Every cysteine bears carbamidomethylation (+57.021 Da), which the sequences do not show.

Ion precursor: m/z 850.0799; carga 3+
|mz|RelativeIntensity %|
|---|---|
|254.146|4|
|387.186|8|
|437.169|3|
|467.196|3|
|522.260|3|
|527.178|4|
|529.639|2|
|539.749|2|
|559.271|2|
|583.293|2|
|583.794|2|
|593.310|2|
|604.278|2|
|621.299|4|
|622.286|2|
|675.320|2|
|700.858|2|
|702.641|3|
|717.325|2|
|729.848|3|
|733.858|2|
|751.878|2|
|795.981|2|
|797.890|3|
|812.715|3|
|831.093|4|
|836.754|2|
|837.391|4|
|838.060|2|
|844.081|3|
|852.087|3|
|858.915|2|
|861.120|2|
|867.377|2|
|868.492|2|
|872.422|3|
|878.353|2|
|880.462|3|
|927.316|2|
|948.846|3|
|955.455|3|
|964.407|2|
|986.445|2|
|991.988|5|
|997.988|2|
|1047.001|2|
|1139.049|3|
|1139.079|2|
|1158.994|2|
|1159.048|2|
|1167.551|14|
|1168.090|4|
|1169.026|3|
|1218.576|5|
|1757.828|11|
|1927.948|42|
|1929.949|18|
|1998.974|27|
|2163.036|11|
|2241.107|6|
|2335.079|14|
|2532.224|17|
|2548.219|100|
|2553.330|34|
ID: LTGDYAGLYQAALDHLDTAGPEEK
Posterior probability: 90%
Modified residues: none
Molecular formula: C112H170N28O40
Monoisotopic mass: 2547.2129 Da
Error: +1.9 ppm
Neutral mass: 2547.218 Da
Fragment annotation:
mz,ion
254.146,b3-H2O
387.186,b4
437.169,internal-TGDY
559.271,y5
621.299,b6
733.858,y14 2+
797.890,y15 2+
844.081,parent-H2O 3+
955.455,y18-H2O 2+
1139.049,y21 2+
1159.048,y22-NH3 2+
1167.551,y22 2+
1757.828,y16
1927.948,y18
1998.974,y19
2548.219,parent

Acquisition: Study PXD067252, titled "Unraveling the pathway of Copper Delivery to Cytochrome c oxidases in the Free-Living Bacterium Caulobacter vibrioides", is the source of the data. Sample: Caulobacter vibrioides NA1000. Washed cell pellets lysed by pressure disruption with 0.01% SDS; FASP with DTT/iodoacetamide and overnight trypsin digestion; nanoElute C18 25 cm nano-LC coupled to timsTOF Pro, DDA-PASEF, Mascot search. Sample conditions: strain: NA1000; material: whole cells. The digest was prepared with trypsin. Mass spectrometer: timsTOF Pro.